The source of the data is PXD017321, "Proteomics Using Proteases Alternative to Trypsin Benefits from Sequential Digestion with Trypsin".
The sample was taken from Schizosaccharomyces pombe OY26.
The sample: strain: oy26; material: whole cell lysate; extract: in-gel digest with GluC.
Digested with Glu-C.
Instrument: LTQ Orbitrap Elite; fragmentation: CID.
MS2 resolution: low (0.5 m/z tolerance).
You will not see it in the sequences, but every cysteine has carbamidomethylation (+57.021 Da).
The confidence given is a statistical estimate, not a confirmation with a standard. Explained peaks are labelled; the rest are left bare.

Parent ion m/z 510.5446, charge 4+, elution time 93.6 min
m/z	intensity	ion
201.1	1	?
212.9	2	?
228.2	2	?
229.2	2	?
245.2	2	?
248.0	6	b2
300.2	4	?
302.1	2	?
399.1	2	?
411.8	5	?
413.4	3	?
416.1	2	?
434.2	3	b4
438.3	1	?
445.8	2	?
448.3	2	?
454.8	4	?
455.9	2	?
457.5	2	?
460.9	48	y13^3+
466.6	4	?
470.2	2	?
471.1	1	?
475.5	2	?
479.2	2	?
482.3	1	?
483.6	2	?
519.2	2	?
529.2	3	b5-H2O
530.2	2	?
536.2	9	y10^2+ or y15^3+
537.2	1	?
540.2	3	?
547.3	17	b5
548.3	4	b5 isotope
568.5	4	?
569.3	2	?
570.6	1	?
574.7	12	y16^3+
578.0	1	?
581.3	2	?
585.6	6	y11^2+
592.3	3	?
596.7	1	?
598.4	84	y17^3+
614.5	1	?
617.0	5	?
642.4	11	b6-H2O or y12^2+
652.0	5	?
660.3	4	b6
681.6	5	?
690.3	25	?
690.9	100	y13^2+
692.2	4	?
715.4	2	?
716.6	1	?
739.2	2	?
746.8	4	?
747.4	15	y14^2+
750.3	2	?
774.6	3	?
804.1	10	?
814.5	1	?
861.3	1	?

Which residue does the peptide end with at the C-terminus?
Glutamate, symbol E.

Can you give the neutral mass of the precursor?
With 1.00728 as the proton mass, (m/z − 1.00728) × 4 = 2038.149 Da.

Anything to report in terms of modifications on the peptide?
Nope.

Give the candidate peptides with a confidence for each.
SCADILPLVKKVTKAIGPE (confidence 99%)

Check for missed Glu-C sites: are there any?
None were missed.